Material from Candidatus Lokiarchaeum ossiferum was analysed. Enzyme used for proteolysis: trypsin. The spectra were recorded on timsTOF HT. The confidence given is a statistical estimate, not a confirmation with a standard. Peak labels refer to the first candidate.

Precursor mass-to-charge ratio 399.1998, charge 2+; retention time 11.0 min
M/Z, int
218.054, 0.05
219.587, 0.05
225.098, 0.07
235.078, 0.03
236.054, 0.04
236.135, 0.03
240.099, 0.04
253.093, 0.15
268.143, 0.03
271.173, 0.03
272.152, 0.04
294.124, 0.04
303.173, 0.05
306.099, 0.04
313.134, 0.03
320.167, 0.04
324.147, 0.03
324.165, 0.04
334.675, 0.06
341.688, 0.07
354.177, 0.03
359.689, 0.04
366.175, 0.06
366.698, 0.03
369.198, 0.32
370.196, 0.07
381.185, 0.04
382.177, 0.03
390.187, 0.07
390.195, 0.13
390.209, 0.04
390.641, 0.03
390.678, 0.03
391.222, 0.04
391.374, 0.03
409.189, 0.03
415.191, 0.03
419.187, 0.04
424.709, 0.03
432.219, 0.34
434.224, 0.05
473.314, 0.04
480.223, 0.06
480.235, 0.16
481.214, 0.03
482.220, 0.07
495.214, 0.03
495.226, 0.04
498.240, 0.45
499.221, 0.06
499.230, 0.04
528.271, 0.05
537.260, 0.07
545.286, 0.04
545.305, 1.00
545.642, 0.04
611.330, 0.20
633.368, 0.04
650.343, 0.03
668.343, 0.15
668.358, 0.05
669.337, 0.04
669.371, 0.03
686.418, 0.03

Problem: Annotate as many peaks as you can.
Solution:
369.198,y3 +GHR
498.240,y4 +E
611.330,y5 +I
668.343,y6 +G
334.675,y6++
480.235,y4-H2O
481.214,y4-NH3
650.343,y6-H2O
390.195,precursor-H2O++
390.678,precursor-NH3++

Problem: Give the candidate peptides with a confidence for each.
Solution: EGIEGHR
How sure: 95%

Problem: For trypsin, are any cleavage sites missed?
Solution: No missed cleavages.

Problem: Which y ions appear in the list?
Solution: y3, y4, y5 and y6.

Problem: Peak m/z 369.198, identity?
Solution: That peak, m/z 369.198, is y3: the last 3 residues (GHR), charge 1+.